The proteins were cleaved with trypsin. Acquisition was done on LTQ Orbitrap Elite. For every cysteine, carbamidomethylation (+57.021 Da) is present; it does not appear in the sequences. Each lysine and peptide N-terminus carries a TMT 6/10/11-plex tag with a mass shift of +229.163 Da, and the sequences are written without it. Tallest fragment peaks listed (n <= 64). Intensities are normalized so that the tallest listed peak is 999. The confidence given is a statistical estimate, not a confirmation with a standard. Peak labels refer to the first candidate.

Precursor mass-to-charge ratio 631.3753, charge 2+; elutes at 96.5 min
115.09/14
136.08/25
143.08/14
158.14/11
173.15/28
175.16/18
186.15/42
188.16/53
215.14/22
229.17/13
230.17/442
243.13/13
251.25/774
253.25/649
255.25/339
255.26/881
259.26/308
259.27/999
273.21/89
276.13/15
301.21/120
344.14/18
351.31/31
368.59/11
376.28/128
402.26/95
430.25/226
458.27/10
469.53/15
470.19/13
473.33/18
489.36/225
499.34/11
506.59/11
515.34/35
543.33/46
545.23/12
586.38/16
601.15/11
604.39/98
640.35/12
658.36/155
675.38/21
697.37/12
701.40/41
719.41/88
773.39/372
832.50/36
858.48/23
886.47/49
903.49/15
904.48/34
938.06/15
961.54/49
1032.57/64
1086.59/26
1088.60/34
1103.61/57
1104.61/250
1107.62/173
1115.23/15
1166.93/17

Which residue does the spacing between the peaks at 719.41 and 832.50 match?
The observed gap, 113.09, agrees with the residue mass of leucine or isoleucine (L/I), 113.08.

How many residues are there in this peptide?
7 amino acid residues.

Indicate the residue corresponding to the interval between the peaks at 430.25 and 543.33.
Delta = 113.08; match: leucine or isoleucine (L/I) (residue mass 113.08).

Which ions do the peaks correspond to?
{"230.17": "cleaved tag", "773.39": "b5", "430.25": "b2", "489.36": "y2", "658.36": "b4", "376.28": "y1", "301.21": "b1", "604.39": "y3", "402.26": "a2", "273.21": "a1", "719.41": "y4", "961.54": "y6", "886.47": "b6", "543.33": "b3", "701.40": "y4-H2O", "832.50": "y5", "515.34": "a3", "858.48": "a6", "344.14": "int(IDD)", "586.38": "y3-H2O", "640.35": "b4-H2O"}

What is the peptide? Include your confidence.
AEIDDLK, probability 99%